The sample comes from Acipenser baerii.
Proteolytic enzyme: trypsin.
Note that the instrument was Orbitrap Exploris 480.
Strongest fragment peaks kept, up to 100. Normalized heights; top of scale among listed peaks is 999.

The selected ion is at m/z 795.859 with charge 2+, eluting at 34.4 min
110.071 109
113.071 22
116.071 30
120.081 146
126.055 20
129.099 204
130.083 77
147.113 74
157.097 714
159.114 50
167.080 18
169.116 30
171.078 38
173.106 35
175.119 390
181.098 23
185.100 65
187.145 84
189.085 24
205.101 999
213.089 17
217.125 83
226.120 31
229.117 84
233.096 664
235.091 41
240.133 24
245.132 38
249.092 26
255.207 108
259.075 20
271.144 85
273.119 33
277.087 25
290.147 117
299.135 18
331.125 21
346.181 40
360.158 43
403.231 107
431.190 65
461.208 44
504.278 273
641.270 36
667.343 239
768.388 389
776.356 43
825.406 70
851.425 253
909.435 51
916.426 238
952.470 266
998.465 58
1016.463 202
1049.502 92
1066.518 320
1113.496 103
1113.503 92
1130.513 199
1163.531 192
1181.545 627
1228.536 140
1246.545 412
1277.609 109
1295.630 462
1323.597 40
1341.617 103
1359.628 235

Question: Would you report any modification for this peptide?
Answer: Yes. The peptide carries the following: oxidation on M7.

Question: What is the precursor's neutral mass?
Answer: A neutral mass of 1589.703 Da follows from (m/z − 1.00728) × 2.

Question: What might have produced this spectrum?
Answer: TMLDNTM(+15.99)TYTLDR - 99%

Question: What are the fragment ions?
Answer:
205.101  a2
233.096  b2
1181.545  y10-CH4SO
175.119  y1
768.388  y6
1066.518  y9-CH4SO
504.278  y4
952.470  y8-CH4SO
851.425  y7-CH4SO
667.343  y5
1016.463  y8
1130.513  y9
290.147  y2
403.231  y3
1113.496  y9-NH3
229.117  int. LD
998.465  y8-H2O
461.208  b4
360.158  int. MLD
346.181  b3
245.132  int. ML
273.119  y2-NH3
249.092  int. TM(+15.99)
331.125  int. DNT

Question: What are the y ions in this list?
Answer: y1, y2, y3, y4, y5, y6, y8 and y9.